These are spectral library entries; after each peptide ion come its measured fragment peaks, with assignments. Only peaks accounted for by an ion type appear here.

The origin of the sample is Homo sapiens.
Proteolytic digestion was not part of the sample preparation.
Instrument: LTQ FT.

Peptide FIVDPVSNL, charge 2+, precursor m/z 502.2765
120.080 29% [Imm-F]
132.102 20% [y1]
169.133 17% [int(PV-28)]
187.107 4% [int(VS)]
197.128 11% [int(PV)]
202.082 25% [int(SN)]
228.134 4% [y2-18]
229.118 14% [y2-17]
233.164 100% [a2]
246.145 19% [y2]
261.159 44% [b2]
266.149 6% [int(PVS-18)]
284.160 15% [int(PVS)]
312.155 22% [int(VDP)]
316.150 18% [y3-17]
328.186 4% [int(IVD)]
333.176 12% [y3]
360.227 5% [b3]
398.202 6% [int(PVSN)]
399.186 18% [int(DPVS)]
411.223 11% [int(VDPV)]
457.243 5% [b4-18]
475.254 44% [b4]
511.285 4% [y5-18]
512.270 13% [y5-17]
529.298 29% [y5]
544.315 6% [a5]
572.307 67% [b5]
627.298 7% [y6-17]
643.381 15% [a6]
644.323 4% [y6]
671.375 31% [b6]
726.366 13% [y7-17]
740.397 11% [b7-18]
758.407 12% [b7]
854.440 3% [b8-18]
855.430 7% [b8-17]
872.454 9% [b8]
Probability correct: 99%